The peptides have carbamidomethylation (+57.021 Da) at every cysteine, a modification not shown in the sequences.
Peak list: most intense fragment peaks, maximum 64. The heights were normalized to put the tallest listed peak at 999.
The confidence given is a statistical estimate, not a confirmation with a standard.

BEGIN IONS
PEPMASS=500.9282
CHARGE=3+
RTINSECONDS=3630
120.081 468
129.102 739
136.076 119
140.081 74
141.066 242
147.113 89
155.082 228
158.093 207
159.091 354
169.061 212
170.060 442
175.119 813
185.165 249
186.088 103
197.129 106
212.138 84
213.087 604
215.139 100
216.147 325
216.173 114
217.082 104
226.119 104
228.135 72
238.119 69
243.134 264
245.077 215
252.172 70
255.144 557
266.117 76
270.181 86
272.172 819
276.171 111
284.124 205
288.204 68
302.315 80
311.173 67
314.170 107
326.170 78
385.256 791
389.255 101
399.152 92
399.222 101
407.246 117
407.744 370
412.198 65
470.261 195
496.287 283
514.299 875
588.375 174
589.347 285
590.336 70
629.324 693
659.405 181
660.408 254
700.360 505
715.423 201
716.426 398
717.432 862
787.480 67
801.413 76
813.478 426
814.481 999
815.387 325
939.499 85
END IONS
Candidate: FKLEAPDADELPR [almost certain, 99%]
Formula: C67H105N17O22
Monoisotopic mass: 1499.7620 Da
Backbone bonds with an ion: 9 of 12
Protein: Aconitate hydratase, mitochondrial (Aco2, Q99KI0)
Species: Mus musculus
Observed mass: 1499.763 Da
Order not fixed by the main ion series: F1-K2, E4-P6
Peak annotations:
120.081	immonium F
158.093	y1-NH3+
175.119	y1+
255.144	y2-NH3+
272.172	y2+
276.171	b2+
284.124	int APD
314.170	int LEA
385.256	y3+
389.255	b3+
399.152	int PDAD
496.287	y4-H2O+
514.299	y4+
629.324	y5+
700.360	y6+
801.413	b7+
815.387	y7+

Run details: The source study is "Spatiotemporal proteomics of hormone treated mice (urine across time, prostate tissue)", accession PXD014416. Species sampled: Mus musculus. Sample details: material: prostate; treatment: untreated; time: 8 weeks. Digestion enzyme: trypsin. Fragmentation: HCD; instrument: Q Exactive.